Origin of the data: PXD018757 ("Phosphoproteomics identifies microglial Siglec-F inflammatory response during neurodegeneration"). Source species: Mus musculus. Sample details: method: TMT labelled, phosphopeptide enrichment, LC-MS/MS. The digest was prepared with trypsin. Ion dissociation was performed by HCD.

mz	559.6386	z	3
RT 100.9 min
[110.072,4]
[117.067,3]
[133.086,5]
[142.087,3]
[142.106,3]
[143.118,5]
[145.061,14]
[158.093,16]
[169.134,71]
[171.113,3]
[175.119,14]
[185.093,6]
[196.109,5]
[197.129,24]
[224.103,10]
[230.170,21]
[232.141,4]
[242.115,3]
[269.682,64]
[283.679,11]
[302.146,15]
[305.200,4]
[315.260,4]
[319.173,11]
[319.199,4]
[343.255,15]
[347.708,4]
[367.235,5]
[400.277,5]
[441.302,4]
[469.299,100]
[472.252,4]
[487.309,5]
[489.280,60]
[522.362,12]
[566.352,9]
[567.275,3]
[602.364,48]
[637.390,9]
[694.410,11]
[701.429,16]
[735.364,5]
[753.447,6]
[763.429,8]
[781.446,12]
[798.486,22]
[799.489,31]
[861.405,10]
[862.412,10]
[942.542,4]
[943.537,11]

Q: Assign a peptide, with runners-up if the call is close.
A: [TMT6plex]-LGS[Phospho]PAGSPVLGISGR
Confidence in the match: firm, 99%

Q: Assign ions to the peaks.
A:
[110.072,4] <unknown>
[117.067,3] <int. GS-28>
[133.086,5] <unknown>
[142.087,3] <unknown>
[142.106,3] <unknown>
[143.118,5] <int. LG-28>
[145.061,14] <int. GS>
[158.093,16] <y1-17>
[169.134,71] <int. PV-28>
[171.113,3] <int. LG>
[175.119,14] <y1>
[185.093,6] <int. SP>
[196.109,5] <unknown>
[197.129,24] <int. PV>
[224.103,10] <int. GSP-18>
[230.170,21] <intact tag>
[232.141,4] <y2>
[242.115,3] <int. GSP>
[269.682,64] <unknown>
[283.679,11] <unknown>
[302.146,15] <y3-17>
[305.200,4] <unknown>
[315.260,4] <a1>
[319.173,11] <y3>
[319.199,4] <unknown>
[343.255,15] <b1>
[347.708,4] <unknown>
[367.235,5] <int. PVLG>
[400.277,5] <b2>
[441.302,4] <unknown>
[469.299,100] <b3-98>
[472.252,4] <y5-17>
[487.309,5] <unknown>
[489.280,60] <y5>
[522.362,12] <unknown>
[566.352,9] <b4-98>
[567.275,3] <b3>
[602.364,48] <y6>
[637.390,9] <b5-98>
[694.410,11] <b6-98>
[701.429,16] <y7>
[735.364,5] <b5>
[753.447,6] <unknown>
[763.429,8] <unknown>
[781.446,12] <b7-98>
[798.486,22] <y8>
[799.489,31] <unknown>
[861.405,10] <b7-18>
[862.412,10] <b7-18 13C>
[942.542,4] <y10>
[943.537,11] <unknown>

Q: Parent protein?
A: Diacylglycerol kinase theta (Dgkq, Q6P5E8), residues 20 to 34.

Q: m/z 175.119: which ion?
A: m/z 175.119: y1, the last residue (R), charge 1+.

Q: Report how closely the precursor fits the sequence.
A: Expected m/z 559.6360; deviation +4.7 ppm.

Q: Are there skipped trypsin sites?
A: Zero missed sites.